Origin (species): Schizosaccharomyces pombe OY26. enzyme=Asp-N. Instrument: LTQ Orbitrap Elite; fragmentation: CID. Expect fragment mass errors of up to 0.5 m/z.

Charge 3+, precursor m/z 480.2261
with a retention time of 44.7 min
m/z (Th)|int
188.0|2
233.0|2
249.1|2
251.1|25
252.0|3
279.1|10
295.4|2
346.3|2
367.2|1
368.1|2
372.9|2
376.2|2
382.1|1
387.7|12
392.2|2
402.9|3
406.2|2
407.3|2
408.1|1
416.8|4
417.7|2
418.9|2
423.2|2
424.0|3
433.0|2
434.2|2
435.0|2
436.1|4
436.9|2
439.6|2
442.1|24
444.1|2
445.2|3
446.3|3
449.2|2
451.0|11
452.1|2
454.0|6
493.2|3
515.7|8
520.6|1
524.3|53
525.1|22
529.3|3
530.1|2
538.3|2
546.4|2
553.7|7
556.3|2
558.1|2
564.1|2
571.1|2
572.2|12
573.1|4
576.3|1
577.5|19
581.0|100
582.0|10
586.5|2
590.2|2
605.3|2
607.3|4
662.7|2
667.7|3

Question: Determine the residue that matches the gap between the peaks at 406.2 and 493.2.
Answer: Peak-to-peak difference 87.0; matches serine (S), residue mass 87.0.

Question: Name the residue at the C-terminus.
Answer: R (arginine).

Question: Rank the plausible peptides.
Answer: DYLFRHNSC[+57.0215]AR [0.99]

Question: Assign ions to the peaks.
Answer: 251.1 [a2], 279.1 [b2], 387.7 [y9^3+], 406.2 [y3], 442.1 [y10^3+ or y7-H2O^2+], 451.0 [y7^2+], 493.2 [y4], 524.3 [y8^2+], 572.2 [y9-NH3^2+ or y9-H2O^2+], 581.0 [y9^2+], 607.3 [y5]